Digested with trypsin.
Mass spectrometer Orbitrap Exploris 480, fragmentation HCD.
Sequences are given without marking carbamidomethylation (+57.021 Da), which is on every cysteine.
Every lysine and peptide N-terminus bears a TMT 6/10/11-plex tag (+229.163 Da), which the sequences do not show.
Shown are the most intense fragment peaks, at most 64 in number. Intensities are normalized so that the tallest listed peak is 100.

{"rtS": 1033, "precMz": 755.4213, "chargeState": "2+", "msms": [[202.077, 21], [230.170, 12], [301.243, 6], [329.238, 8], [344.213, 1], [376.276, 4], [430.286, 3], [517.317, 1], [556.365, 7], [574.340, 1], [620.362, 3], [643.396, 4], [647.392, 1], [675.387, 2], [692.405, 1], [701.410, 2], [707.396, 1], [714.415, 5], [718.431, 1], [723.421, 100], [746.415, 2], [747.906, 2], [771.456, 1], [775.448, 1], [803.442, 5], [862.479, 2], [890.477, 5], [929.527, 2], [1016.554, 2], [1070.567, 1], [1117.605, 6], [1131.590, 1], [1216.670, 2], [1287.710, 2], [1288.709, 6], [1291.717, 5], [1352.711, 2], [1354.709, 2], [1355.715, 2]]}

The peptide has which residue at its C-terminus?
Lysine, K.

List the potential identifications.
VTSGTQSPM(ox)K, almost certain

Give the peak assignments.
230.170 intact tag, 301.243 a1+, 329.238 b1+, 376.276 y1+, 430.286 b2+, 517.317 b3+, 556.365 y3-CH4SO+, 574.340 b4+, 620.362 y3+, 643.396 y4-CH4SO+, 647.392 a5+, 675.387 b5+, 707.396 y4+, 723.421 p-CH4SO++, 746.415 p-H2O++, 771.456 y5-CH4SO+, 775.448 a6+, 803.442 b6+, 862.479 a7+, 890.477 b7+, 929.527 y7-CH4SO+, 1016.554 y8-CH4SO+, 1070.567 b9-CH4SO+, 1117.605 y9-CH4SO+